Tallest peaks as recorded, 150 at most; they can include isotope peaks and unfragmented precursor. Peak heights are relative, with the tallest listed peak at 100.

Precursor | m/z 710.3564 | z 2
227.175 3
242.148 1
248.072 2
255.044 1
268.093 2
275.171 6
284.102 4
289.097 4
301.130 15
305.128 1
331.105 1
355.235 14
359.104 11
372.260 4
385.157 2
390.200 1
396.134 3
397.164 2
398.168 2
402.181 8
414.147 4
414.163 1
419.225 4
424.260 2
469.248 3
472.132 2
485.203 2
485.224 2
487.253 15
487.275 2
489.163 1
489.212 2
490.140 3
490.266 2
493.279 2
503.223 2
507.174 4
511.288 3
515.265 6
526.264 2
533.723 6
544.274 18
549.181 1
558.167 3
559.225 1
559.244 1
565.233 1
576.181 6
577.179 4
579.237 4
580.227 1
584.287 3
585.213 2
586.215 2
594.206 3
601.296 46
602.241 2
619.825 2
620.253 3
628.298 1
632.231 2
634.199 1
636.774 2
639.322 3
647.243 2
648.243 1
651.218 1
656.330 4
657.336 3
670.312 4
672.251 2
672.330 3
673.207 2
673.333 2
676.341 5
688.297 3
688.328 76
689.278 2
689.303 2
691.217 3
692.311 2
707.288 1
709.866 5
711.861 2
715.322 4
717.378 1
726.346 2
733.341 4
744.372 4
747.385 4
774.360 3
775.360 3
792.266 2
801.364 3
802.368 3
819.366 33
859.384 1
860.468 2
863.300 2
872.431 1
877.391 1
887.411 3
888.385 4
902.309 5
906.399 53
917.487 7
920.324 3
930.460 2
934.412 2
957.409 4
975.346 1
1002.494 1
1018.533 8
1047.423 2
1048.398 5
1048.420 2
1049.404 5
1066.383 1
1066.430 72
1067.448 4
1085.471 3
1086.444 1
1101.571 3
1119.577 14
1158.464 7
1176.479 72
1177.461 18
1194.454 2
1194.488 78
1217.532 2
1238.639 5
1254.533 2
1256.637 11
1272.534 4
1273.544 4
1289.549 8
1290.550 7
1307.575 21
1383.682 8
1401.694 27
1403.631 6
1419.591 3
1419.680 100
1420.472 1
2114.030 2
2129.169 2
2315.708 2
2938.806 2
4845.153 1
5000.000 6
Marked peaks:
b2: 301.130
b3: 402.181
y4: 419.225
b4-H2O: 485.224
y5: 490.266
b4: 503.223
y12-H2O++: 619.825
b12-H2O++: 628.298
y6: 676.341
b7-H2O: 726.346
b7: 744.372
y7: 747.385
y8: 860.468
y9: 917.487
b8: 930.460
y10: 1018.533
y11-H2O: 1101.571
y11: 1119.577
y12-H2O: 1238.639
y12: 1256.637
Interpretation: YHTTGLAWASQGK [0.90]
Theoretical neutral mass: 1418.6943 Da | Intensity explained: 9% | Bond coverage: 9 of 12 | Observed mass: 1418.698 Da | Order not shown by the fragments: S10-K13
Apparently also in the isolation window: ILQC[Carbamidomethyl]SMSGGPDAGK, charge 2, m/z 710.83; its peaks: b2 227.175, y3 275.171, b3 355.235, y4 390.200, y5 487.253, b4 515.265, y6 544.274, y7 601.296, y8 688.328, b6 733.341, y9 819.366, b8 877.391, y10 906.399, b9 934.412, y11 1066.430, y12 1194.488, b12 1217.532, y13 1307.575

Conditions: The sample is from Adineta vaga. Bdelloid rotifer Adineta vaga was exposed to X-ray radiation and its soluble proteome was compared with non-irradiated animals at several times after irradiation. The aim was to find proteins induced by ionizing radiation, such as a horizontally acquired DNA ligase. Sample conditions: material: whole animal soluble protein extract. Proteolysis: trypsin. Data acquired on timsTOF Pro.